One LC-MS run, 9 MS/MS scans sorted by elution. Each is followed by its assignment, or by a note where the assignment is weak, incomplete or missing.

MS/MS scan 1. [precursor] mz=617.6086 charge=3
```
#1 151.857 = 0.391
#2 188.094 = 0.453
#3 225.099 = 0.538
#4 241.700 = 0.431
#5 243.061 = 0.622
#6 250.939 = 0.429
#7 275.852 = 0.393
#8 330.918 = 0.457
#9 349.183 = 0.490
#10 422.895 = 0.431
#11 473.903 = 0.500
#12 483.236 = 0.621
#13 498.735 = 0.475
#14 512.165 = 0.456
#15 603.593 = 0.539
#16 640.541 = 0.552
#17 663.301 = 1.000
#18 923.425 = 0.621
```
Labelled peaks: y3 (349.183), b2 (225.099)
Peptide call: HSGSRHHEASTQ(deam)ADSSR, very weak / HSGSRHHEASTQADSSR via the M+1 peak, very weak

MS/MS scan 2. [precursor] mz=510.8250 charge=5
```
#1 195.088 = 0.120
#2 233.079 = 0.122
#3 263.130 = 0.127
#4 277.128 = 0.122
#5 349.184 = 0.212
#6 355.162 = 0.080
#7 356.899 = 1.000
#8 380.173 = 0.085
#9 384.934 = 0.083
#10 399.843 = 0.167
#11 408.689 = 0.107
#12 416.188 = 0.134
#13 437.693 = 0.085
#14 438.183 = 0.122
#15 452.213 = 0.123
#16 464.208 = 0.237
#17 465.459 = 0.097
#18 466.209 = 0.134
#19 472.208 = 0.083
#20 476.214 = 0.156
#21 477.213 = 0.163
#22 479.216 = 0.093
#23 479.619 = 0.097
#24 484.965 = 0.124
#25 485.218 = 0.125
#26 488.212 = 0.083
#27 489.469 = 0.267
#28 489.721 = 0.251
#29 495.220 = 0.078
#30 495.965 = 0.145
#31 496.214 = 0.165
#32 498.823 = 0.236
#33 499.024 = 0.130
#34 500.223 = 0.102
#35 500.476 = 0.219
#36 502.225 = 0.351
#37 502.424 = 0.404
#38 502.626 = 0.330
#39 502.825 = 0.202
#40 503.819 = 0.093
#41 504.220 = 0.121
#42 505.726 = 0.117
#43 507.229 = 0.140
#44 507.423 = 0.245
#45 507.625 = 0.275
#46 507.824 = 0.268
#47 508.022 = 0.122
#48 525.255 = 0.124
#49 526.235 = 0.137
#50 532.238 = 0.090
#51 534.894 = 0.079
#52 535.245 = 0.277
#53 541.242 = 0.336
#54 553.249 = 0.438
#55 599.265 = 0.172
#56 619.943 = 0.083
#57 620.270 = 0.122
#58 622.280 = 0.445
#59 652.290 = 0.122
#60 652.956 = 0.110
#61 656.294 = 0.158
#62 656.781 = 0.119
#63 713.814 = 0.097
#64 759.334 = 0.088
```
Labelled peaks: y3 (349.184), y4 (464.208), y5 (535.245), y6 (622.280), y7 (759.334), y7^2 (380.173), y8^2 (408.689), y9^2 (477.213), y10^2 (505.726), y11^2 (541.242), b4 (416.188), b5 (553.249), b5^2 (277.128), b9^2 (466.209), b11^2 (599.265), b11^3 (399.843), b12^2 (656.781), b12^3 (438.183), y11-H2O^2 (532.238), b10-NH3^2 (526.235), a5 (525.255), precursor-NH3^5 (507.229)
Peptide call: DGSRHPGSHHEDRAGHGHSADSSR via the M+1 peak, strong
Modified residues: none
Intensity explained: 35%
Bonds covered: 14 of 23
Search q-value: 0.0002
Protein's organism: Homo sapiens

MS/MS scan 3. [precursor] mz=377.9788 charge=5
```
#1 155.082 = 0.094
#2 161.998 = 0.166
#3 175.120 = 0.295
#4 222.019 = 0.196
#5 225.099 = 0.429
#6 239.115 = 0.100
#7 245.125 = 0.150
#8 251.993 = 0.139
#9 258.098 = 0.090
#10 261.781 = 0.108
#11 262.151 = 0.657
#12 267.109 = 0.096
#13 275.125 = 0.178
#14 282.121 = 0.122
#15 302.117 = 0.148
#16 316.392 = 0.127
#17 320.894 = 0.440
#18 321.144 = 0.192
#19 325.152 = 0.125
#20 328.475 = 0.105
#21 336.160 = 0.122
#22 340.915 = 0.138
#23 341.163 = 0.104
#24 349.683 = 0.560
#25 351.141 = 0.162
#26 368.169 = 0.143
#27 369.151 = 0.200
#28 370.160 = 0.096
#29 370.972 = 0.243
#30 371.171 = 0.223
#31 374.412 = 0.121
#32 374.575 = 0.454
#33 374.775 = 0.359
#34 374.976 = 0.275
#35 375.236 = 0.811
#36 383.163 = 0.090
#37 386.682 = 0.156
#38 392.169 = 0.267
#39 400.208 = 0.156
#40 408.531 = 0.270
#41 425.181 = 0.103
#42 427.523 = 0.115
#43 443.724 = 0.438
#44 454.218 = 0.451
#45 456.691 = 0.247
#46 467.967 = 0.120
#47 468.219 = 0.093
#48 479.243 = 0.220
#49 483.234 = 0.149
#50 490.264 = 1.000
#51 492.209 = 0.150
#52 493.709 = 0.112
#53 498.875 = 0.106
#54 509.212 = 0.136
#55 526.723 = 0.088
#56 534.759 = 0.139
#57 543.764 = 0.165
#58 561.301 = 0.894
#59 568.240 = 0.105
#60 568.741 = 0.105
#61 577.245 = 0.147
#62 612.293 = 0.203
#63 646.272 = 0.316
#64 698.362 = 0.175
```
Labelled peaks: y1 (175.120), y2 (262.151), y3 (375.236), y4 (490.264), y5 (561.301), y6 (698.362), y6^2 (349.683), y7^2 (400.208), y8^2 (443.724), y9^2 (479.243), y10^2 (543.764), y11^2 (612.293), y11^3 (408.531), y12^3 (454.218), b2 (225.099), b3 (282.121), b4 (369.151), y2-NH3 (245.125), y10-H2O^2 (534.759), b4-H2O (351.141), b5-NH3 (509.212), b6-NH3 (646.272), b7-NH3^2 (392.169), b8-NH3^2 (456.691), b9-NH3^2 (492.209), precursor-NH3^5 (374.575), internal-TH (239.115), internal-HE (267.109), internal-HH (275.125), internal-HEAS (425.181), precursor-NH3^5+i (374.775), precursor-NH3^5+2i (374.976)
Peptide call: HSGSR(cit)HHEASTHADISR, strong
Modified residues: citrullination on R5
Intensity explained: 69%
Bonds covered: 15 of 16
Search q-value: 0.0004
Protein's organism: Homo sapiens

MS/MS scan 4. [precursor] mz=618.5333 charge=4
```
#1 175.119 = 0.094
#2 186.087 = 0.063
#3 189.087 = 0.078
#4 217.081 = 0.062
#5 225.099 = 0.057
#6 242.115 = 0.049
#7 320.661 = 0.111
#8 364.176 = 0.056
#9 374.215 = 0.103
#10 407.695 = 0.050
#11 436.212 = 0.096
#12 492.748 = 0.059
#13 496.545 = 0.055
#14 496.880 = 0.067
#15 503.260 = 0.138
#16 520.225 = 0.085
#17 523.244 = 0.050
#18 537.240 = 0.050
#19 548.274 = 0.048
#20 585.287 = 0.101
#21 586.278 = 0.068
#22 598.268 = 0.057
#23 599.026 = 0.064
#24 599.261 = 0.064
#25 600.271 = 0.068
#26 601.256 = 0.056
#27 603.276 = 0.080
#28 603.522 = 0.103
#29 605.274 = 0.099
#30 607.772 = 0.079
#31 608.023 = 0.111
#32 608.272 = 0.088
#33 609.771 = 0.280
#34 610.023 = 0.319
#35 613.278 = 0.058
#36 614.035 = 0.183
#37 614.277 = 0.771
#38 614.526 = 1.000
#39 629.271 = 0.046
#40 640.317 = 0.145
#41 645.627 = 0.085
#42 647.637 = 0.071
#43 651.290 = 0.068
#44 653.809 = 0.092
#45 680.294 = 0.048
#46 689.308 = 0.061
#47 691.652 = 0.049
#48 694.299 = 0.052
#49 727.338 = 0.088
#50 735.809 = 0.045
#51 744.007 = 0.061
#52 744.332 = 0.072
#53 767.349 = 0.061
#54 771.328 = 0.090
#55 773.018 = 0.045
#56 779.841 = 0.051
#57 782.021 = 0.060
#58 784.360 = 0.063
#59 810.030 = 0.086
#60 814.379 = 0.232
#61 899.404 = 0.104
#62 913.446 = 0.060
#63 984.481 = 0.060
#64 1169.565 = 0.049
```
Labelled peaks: y1 (175.119), y3 (374.215), y4 (503.260), y5 (640.317), y5^2 (320.661), y6 (727.338), y6^2 (364.176), y7 (814.379), y7^2 (407.695), y8 (913.446), y9 (984.481), y9^2 (492.748), y11 (1169.565), y11^2 (585.287), y12^2 (653.809), y12^3 (436.212), y15^2 (784.360), y15^3 (523.244), y17^2 (899.404), y18^3 (645.627), y21^3 (744.007), y22^3 (773.018), b2 (242.115), b5 (537.240), b13^2 (680.294), b14^3 (496.545), b15^2 (779.841), b15^3 (520.225), b14-NH3^2 (735.809), b15-NH3^2 (771.328), precursor-H2O^4 (614.035), precursor-NH3^4 (614.277), internal-GQ (186.087), internal-ES-CO (189.087), internal-ES (217.081), internal-SH (225.099), b14^3+i (496.880), precursor-NH3^4+i (614.526)
Peptide call: (+26)-QSGTHHTESSSHGQAVSSHEQAR, strong
Modified residues: an acetaldehyde adduct on the N-terminus
Intensity explained: 67%
Bonds covered: 16 of 22
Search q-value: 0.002
Protein's organism: Homo sapiens

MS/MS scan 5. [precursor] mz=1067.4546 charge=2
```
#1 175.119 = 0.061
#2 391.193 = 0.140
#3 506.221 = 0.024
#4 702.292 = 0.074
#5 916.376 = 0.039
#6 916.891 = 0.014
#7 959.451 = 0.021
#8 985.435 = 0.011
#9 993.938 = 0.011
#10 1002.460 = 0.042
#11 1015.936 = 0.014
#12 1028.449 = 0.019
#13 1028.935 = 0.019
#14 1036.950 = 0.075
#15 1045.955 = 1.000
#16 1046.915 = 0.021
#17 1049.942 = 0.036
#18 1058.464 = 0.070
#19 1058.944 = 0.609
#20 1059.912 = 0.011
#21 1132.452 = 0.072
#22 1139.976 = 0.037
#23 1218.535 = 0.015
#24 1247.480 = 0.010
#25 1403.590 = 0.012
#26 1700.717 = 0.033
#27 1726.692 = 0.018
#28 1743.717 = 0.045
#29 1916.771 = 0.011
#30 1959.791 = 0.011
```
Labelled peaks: y1 (175.119), y3 (391.193), y4 (506.221), y8 (916.376), y10 (1132.452), y11 (1247.480), y12 (1403.590), y12^2 (702.292), y16^2 (916.891), b9 (1002.460), b11 (1218.535), b16 (1743.717), b18 (1959.791), b9-NH3 (985.435), b16-NH3 (1726.692), precursor-NH3^2 (1058.944)
Peptide call: GSR(cit)VSQDRDSEGHSEDSER, weak

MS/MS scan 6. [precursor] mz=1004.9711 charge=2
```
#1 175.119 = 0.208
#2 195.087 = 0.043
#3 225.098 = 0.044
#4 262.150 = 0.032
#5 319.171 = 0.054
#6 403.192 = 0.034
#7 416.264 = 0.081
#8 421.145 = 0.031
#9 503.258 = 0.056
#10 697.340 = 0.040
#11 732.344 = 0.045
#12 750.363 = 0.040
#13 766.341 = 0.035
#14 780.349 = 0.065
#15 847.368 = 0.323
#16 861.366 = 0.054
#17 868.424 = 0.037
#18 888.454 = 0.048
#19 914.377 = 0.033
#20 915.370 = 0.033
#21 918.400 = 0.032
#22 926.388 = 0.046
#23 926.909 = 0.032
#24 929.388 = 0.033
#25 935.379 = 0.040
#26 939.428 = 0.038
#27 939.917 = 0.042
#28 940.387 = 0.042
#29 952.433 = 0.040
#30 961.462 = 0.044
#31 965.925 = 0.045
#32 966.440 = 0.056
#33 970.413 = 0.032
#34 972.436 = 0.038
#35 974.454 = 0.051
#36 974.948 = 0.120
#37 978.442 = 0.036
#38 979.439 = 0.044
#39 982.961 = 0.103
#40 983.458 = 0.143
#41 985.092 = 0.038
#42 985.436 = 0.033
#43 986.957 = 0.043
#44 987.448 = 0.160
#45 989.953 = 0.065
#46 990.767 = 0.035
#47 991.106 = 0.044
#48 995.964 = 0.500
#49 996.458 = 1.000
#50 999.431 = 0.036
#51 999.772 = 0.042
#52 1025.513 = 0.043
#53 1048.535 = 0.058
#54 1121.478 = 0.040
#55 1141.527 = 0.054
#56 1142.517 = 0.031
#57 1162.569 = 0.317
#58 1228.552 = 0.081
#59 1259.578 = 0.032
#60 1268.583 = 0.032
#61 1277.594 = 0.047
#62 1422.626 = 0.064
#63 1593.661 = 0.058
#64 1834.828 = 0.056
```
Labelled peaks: y1 (175.119), y3 (416.264), y8 (888.454), y9 (1025.513), y10 (1162.569), y11 (1277.594), y16^2 (868.424), b7 (732.344), b8 (847.368), b10 (1121.478), b15 (1593.661), b16^2 (861.366), b17 (1834.828), y11-H2O (1259.578), precursor-H2O^2 (995.964), precursor-NH3^2 (996.458), internal-HG (195.087)
Peptide call: WSGSASRN(deam)HHGSAQEQLR, strong
Modified residues: deamidation on N8
Intensity explained: 55%
Bonds covered: 8 of 17
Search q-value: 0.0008
Protein's organism: Homo sapiens

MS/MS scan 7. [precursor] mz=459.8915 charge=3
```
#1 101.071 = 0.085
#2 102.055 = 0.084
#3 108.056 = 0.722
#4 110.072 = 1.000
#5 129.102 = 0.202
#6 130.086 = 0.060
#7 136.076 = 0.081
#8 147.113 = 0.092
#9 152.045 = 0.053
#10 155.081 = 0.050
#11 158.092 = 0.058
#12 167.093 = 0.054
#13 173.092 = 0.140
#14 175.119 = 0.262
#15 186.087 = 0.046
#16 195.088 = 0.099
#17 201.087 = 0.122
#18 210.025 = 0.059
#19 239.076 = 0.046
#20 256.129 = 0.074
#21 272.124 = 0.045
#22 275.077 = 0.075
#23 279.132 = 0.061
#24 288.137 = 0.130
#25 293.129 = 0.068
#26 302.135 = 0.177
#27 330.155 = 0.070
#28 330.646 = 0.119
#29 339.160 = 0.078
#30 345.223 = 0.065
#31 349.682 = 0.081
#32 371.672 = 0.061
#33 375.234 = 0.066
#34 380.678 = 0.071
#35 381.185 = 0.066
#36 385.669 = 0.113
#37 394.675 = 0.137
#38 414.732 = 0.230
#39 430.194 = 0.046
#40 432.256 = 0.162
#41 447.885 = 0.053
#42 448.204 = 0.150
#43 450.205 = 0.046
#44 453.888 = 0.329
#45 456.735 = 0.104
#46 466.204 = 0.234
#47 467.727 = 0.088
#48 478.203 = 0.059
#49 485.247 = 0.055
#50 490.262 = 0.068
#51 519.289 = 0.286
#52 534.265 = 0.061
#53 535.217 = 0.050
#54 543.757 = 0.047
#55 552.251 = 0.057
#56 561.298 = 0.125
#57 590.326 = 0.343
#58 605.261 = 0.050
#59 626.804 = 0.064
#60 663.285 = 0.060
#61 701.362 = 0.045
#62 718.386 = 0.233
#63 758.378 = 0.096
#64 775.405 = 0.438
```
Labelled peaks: y1 (175.119), y3 (345.223), y4 (432.256), y5 (519.289), y6 (590.326), y7 (718.386), y8 (775.405), y9^2 (456.735), y10^2 (485.247), b5 (466.204), b6^2 (302.135), b7^2 (330.646), b8^2 (394.675), b9^2 (430.194), y1-NH3 (158.092), y7-NH3 (701.362), y8-NH3 (758.378), b6-H2O^2 (293.129), b8-H2O^2 (385.669), precursor-H2O^3 (453.888), internal-GH-CO (167.093), internal-GQ (186.087), internal-GH (195.088), Imm-Q (101.071), Imm-H (110.072)
Peptide call: (+26)-HSGTGHGQASSAVR, moderate

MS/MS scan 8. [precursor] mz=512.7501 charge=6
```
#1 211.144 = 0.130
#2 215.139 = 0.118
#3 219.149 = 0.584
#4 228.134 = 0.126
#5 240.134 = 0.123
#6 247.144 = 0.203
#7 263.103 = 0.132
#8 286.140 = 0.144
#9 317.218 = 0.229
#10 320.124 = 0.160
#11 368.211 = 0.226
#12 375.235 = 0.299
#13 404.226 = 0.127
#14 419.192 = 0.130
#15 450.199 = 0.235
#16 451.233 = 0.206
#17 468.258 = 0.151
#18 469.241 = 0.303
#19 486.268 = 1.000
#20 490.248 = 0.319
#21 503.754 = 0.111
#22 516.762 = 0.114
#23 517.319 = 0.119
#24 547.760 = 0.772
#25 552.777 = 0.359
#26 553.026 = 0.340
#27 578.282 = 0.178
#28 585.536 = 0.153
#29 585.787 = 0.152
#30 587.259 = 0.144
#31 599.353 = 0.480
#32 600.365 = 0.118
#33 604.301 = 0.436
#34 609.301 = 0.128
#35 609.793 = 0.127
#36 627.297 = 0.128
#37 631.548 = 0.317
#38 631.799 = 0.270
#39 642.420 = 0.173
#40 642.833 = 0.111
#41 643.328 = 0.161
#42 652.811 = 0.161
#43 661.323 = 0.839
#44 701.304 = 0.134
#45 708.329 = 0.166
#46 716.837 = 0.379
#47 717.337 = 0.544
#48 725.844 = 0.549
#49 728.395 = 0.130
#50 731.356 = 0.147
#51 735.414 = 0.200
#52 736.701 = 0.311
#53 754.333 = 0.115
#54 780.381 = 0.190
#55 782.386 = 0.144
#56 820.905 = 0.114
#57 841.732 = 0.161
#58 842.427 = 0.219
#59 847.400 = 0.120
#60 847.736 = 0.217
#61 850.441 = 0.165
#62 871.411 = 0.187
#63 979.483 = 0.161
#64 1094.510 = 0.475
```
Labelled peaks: y4 (450.199), y5 (587.259), y6 (701.304), y8 (871.411), y11^2 (578.282), y15^2 (820.905), y21^3 (736.701), y22^3 (780.381), y24^3 (847.400), b2 (247.144), b4 (419.192), a2 (219.149), y24^3+i (847.736)
Peptide call: VFN(deam)GLSNMGSHTGKELDKGVQGLNHGMDK, strong
Modified residues: deamidation on N3
Intensity explained: 18%
Bonds covered: 11 of 28
Protein's organism: Homo sapiens

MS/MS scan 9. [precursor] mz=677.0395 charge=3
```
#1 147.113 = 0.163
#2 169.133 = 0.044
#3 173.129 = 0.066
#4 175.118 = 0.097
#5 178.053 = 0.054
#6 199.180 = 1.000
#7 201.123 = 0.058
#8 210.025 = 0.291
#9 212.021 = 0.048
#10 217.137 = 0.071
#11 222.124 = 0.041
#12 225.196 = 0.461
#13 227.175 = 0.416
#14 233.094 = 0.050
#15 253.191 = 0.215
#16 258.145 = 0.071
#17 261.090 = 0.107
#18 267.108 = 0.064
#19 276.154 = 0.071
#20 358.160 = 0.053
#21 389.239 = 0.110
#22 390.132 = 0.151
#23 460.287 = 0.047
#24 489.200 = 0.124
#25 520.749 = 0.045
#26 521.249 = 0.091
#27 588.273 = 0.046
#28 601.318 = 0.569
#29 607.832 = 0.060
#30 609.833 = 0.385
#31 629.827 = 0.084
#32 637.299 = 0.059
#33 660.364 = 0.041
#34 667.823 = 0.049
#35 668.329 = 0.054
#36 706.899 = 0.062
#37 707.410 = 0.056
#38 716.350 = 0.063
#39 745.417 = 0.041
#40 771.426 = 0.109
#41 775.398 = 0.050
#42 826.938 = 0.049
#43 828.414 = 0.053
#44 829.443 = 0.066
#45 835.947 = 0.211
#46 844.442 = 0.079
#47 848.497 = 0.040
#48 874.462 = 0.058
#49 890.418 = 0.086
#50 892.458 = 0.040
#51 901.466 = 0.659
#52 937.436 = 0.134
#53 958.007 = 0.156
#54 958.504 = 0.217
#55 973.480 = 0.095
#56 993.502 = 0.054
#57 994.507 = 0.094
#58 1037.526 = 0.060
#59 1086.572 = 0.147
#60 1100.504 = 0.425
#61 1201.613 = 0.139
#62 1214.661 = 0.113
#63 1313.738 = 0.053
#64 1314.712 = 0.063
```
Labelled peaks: y1 (147.113), y2 (276.154), y3 (389.239), y5 (601.318), y6 (716.350), y7 (844.442), y8 (973.480), y9 (1086.572), y10 (1214.661), y10^2 (607.832), y11 (1313.738), y12^2 (706.899), y13^2 (771.426), y14^2 (835.947), y15^2 (901.466), y16^2 (958.007), b2 (227.175), y2-H2O (258.145), y14-H2O^2 (826.938), y15-H2O^2 (892.458), a2 (199.180), internal-ME-CO (233.094), internal-ME (261.090), internal-EEV (358.160), internal-MEE (390.132), internal-MEEV (489.200), y16^2+i (958.504)
Peptide call: IIMEEVVKLEKDPDLEK via the M+1 peak, very strong
Modified residues: none
Intensity explained: 57%
Bonds covered: 15 of 16
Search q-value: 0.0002
Protein's organism: Homo sapiens

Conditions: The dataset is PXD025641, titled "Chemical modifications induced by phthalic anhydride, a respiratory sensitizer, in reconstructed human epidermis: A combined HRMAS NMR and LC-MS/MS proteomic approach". The material is from Homo sapiens. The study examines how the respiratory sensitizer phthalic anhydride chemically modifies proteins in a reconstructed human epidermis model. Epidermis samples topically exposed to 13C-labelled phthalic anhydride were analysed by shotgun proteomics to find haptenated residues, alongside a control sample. The sample: material: reconstructed human epidermis. The digestion used trypsin. What were the spectra measured on? Q Exactive HF.